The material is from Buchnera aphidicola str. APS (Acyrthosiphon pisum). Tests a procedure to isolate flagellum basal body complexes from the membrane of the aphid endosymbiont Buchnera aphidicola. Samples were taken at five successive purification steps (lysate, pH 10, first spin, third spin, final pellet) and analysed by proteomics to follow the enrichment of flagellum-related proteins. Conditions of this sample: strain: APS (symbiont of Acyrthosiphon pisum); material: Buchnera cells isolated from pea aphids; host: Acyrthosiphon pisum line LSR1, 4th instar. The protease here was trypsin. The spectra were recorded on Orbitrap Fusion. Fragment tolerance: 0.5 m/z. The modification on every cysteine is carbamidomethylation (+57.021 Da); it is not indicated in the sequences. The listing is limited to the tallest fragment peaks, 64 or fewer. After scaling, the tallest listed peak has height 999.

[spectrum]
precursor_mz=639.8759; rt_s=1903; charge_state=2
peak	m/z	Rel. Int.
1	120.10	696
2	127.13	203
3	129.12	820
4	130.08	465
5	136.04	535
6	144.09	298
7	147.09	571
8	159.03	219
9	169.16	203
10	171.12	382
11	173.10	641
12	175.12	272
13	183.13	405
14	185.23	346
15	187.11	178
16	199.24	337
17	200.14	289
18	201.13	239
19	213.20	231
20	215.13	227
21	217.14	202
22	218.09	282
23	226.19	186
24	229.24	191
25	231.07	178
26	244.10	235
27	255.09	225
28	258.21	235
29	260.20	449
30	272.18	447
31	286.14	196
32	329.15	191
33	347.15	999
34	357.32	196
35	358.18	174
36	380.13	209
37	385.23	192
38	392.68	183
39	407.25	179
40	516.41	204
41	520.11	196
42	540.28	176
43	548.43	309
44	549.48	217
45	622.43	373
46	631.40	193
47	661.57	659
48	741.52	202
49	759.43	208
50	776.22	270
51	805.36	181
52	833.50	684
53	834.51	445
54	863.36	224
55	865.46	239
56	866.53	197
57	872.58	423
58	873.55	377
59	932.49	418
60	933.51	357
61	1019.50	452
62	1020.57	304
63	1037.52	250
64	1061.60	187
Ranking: {"TRGTEITLFLK": "very high, 99%"}
PTMs: none | Elemental formula: C58H99N15O17 | Calculated monoisotopic mass: 1277.7343 Da | Precursor mass error: +2.3 ppm | Intensity explained: 24% | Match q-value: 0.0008 | Neutral mass: 1277.737 Da | Order taken from the database: T1-R2, G3-T4, E5-T7
Ion assignments: 120.10 [immonium F] | 129.12 [y(1)-18] | 147.09 [y(1)] | 258.21 [b(2)] | 260.20 [y(2)] | 407.25 [y(3)] | 520.11 [y(4)] | 741.52 [b(7)-18] | 759.43 [b(7)] | 863.36 [y(7)] | 872.58 [b(8)] | 1019.50 [b(9)] | 1020.57 [b(9) M+1]